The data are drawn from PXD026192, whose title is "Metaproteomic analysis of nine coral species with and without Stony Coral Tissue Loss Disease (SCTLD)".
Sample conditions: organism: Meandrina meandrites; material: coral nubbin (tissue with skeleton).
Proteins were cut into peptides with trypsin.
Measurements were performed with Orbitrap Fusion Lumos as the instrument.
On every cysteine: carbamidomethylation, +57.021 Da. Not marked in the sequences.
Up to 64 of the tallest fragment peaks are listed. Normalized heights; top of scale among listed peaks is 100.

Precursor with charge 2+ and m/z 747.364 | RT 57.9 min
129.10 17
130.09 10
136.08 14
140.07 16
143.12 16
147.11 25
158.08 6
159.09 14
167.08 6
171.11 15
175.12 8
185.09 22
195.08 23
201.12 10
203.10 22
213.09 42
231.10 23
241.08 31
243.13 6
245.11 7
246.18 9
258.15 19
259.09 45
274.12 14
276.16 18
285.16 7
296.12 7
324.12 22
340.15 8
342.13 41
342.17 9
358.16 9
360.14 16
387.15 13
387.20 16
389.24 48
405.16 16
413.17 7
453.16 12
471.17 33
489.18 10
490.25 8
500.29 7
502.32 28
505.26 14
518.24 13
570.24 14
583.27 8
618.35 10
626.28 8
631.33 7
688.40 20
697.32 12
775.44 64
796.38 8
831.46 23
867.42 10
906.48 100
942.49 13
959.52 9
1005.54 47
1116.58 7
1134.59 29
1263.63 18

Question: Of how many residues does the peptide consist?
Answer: 12 residues in total.

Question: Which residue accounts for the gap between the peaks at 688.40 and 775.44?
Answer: It works out to 87.04, which fits serine (S) (residue mass 87.03).

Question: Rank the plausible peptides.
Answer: ETEEVMSWILEK - 99%

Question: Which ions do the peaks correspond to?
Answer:
* 906.48 = y7
* 775.44 = y6
* 389.24 = y3
* 1005.54 = y8
* 259.09 = int EE
* 213.09 = b2-H2O
* 342.13 = b3-H2O
* 471.17 = b4-H2O
* 241.08 = int EE-H2O
* 1134.59 = y9
* 502.32 = y4
* 147.11 = y1
* 231.10 = b2
* 203.10 = a2
* 688.40 = y5
* 258.15 = y2-H2O
* 1263.63 = y10
* 276.16 = y2
* 129.10 = y1-H2O
* 387.20 = int SWI
* 360.14 = b3
* 405.16 = int MSW
* 159.09 = imm. W
* 570.24 = b5-H2O
* 274.12 = int SW
* 387.15 = int MSW-H2O
* 518.24 = int MSWI
* 489.18 = b4
* 130.09 = y1-NH3
* 358.16 = int EEV
* 340.15 = int EEV-H2O
* 1116.58 = y9-H2O
* 500.29 = int SWIL
* 243.13 = int LE

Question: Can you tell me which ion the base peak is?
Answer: m/z 906.48 corresponds to y7, i.e. the last 7 residues (MSWILEK), charge 1+.